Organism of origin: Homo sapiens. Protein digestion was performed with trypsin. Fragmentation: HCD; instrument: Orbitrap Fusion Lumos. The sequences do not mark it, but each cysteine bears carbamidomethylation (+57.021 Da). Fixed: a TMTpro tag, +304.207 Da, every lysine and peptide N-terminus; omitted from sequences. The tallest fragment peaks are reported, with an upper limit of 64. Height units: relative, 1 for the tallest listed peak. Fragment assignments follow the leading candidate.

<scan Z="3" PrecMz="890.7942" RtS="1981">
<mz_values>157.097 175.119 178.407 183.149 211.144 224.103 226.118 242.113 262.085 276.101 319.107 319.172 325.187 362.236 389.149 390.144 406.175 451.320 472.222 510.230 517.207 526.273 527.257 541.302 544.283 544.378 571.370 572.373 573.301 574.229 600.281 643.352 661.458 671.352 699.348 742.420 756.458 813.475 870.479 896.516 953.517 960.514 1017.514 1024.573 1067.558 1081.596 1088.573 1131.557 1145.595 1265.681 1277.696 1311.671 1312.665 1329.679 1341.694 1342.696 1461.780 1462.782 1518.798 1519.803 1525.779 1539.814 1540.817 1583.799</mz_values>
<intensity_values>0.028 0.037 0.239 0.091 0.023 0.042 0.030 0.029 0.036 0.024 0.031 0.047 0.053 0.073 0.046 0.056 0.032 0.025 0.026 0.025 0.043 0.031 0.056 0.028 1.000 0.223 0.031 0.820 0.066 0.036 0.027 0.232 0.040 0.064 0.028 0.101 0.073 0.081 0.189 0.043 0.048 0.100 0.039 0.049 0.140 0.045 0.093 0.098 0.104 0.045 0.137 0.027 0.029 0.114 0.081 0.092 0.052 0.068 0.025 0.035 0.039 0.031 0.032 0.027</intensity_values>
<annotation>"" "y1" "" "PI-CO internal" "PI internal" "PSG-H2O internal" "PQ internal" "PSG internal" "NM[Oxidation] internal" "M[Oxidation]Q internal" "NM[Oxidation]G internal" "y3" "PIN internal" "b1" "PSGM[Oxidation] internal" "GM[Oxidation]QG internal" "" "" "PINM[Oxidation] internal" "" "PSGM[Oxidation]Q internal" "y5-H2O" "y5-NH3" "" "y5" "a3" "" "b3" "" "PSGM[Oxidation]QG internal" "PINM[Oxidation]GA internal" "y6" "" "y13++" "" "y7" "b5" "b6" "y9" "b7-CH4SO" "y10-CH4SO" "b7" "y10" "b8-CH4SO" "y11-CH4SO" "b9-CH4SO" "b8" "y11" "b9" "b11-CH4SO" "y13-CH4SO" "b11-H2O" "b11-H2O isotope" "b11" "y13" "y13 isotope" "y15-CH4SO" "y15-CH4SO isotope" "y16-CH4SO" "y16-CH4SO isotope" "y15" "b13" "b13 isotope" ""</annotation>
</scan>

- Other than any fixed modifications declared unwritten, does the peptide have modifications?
  Reportable modification: yes; oxidation on M7 and oxidation on M15.

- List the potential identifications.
  GPIPSGM[Oxidation]QGPSPINM[Oxidation]GAVVPQGSR
Conf.: 0.99

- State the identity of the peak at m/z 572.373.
  The signal at m/z 572.373 corresponds to b3, namely the first 3 residues (GPI), charge 1+.

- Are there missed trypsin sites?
  None were missed.

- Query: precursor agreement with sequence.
  Calculated m/z 890.7936 implies an error of +0.7 ppm.

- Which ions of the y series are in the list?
  y1, y3, y5, y6, y7, y9, y10, y11, y13 and y15.